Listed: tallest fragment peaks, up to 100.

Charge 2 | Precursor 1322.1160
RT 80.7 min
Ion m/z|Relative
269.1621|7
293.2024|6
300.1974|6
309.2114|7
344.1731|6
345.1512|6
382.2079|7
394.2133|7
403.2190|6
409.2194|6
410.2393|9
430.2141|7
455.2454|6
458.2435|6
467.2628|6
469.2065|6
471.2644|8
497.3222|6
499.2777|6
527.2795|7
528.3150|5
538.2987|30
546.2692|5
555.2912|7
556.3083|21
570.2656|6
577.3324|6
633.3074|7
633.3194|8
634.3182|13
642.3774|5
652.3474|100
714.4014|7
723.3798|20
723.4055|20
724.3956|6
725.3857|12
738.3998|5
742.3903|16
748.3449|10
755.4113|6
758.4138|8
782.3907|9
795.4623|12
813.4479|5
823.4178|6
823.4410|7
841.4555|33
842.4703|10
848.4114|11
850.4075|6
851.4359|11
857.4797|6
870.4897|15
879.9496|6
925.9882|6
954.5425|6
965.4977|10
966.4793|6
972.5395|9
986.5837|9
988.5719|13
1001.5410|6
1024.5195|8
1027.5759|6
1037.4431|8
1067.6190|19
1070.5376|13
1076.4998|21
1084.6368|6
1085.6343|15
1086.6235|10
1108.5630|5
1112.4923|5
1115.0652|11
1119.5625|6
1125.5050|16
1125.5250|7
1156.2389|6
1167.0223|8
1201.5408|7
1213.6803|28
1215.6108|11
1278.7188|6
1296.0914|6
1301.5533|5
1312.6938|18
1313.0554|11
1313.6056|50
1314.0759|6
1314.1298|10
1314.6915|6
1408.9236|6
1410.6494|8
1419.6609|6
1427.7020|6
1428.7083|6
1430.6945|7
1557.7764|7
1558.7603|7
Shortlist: {"LQAGSVWVNDYDAVC(+57.02)NQAPFGGFK": 0.99}
Calculated mass: 2642.2224 Da
Precursor mass error: -1.9 ppm
Intensity explained: 35%
Bonds covered: 13 of 23
Residues whose order the peaks leave open: L1-Q2, A3-V6, N9-D10, D12-A13, F20-K24
Peak assignments: 528.3150 a(6), 538.2987 b(6)-H2O, 555.2912 y(5), 556.3083 b(6), 652.3474 y(6), 723.3798 y(7), 742.3903 b(7), 823.4410 b(8)-H2O, 841.4555 b(8), 851.4359 y(8), 965.4977 y(9), 1070.5376 b(10), 1125.5050 y(10), 1201.5408 y(22)++, 1313.6056 precursor-NH3++, 1410.6494 y(13), 1419.6609 b(13)

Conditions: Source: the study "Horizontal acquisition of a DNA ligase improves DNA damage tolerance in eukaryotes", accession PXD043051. The sample material stems from Adineta vaga. Proteins were cut into peptides with trypsin. Mass spectrometer used: timsTOF Pro.